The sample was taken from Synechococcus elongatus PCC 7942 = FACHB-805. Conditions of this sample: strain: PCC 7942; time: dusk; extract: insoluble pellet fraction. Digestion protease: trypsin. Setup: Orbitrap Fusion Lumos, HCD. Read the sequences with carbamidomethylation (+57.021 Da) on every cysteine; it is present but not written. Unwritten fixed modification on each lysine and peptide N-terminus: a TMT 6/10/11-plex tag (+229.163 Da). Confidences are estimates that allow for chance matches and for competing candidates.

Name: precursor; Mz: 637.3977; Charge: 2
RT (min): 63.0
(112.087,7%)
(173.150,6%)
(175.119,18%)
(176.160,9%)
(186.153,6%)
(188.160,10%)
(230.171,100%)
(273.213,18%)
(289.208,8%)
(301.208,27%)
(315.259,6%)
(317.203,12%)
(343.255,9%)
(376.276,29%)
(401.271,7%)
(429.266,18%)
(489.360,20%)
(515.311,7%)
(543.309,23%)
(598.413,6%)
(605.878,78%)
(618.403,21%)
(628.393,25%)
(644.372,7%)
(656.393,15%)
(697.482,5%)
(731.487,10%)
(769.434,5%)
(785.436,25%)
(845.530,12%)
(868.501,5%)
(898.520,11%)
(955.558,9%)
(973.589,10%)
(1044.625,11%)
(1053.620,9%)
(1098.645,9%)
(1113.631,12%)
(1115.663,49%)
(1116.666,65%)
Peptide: AQNIELK - 0.99
Elemental formula: C51[13C]8H102N12[15N]2O16 | Mass error: +0.1 ppm | Share of listed intensity explained: 51% | Bond coverage: 6 of 6 | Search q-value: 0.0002 | Measured neutral mass: 1272.781 Da | Residues whose order the peaks leave open: none
Peak labels:
(112.087,7%) ?
(173.150,6%) ?
(175.119,18%) ?
(176.160,9%) ?
(186.153,6%) ?
(188.160,10%) ?
(230.171,100%) cleaved tag
(273.213,18%) a1
(289.208,8%) ?
(301.208,27%) b1
(315.259,6%) ?
(317.203,12%) ?
(343.255,9%) ?
(376.276,29%) y1
(401.271,7%) a2
(429.266,18%) b2
(489.360,20%) y2
(515.311,7%) a3
(543.309,23%) b3
(598.413,6%) ?
(605.878,78%) ?
(618.403,21%) y3
(628.393,25%) p-H2O++
(644.372,7%) ?
(656.393,15%) b4
(697.482,5%) ?
(731.487,10%) y4
(769.434,5%) ?
(785.436,25%) b5
(845.530,12%) y5
(868.501,5%) ?
(898.520,11%) b6
(955.558,9%) ?
(973.589,10%) y6
(1044.625,11%) ?
(1053.620,9%) ?
(1098.645,9%) ?
(1113.631,12%) ?
(1115.663,49%) ?
(1116.666,65%) ?